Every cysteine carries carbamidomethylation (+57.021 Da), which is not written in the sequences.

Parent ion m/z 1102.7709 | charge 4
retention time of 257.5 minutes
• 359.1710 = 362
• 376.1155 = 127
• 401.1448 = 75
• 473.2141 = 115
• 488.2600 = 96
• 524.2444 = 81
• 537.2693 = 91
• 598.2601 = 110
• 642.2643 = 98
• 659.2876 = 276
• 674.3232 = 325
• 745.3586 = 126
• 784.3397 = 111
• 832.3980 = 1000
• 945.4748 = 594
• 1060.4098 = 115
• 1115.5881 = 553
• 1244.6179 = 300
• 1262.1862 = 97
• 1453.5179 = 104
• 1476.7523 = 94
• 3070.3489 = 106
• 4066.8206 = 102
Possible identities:
  AAPFNNWMESAMEDLQDMFIVHTIEEIEGLISAHDQFK as its M+1 isotope | 0.60
Measured neutral mass: 4407.054 Da (M+1 peak)
Assigned peaks:
537.2693  y4
674.3232  y5
745.3586  y6
832.3980  y7
945.4748  y8
1115.5881  y10
1244.6179  y11
598.2601  b6-17
784.3397  b7-17
359.1710  internal-PFN
376.1155  internal-MED
473.2141  internal-PFNN
659.2876  internal-PFNNW

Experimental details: Material from Homo sapiens was analysed. enzyme=trypsin. Fragmentation was done with HCD.